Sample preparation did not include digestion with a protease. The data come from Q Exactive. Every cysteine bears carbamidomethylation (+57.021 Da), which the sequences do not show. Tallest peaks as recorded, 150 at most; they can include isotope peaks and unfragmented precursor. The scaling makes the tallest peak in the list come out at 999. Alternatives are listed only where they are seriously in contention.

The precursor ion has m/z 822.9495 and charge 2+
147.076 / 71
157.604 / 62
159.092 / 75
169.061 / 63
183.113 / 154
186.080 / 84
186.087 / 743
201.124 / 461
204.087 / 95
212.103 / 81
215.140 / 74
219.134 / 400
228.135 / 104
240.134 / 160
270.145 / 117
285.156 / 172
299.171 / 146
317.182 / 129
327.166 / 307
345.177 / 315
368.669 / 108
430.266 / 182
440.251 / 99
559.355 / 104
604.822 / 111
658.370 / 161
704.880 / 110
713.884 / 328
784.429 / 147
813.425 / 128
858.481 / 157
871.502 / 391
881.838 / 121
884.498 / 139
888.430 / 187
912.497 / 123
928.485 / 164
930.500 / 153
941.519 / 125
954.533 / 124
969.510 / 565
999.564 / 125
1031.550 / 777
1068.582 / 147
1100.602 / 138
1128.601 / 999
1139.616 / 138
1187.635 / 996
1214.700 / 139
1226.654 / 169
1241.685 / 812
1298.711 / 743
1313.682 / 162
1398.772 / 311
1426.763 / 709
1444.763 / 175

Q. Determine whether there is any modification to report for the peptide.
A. None to report.

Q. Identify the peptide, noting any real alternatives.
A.
1) LSSGLGVTRQELGQVT (99%)

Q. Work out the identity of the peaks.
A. 183.113 is b2-H2O; 186.087 is int. GQ; 201.124 is b2; 219.134 is y2; 228.135 is int. QV; 270.145 is b3-H2O; 285.156 is int. GQV; 299.171 is int. LGQ; 317.182 is a4; 327.166 is b4-H2O; 345.177 is b4; 440.251 is b5-H2O; 704.880 is b14-H2O²⁺; 713.884 is b14²⁺; 871.502 is b9; 912.497 is y8-H2O; 930.500 is y8; 999.564 is b10; 1031.550 is y9; 1100.602 is a11; 1128.601 is b11; 1187.635 is y11; 1241.685 is b12; 1298.711 is b13; 1398.772 is a14; 1426.763 is b14; 1444.763 is y14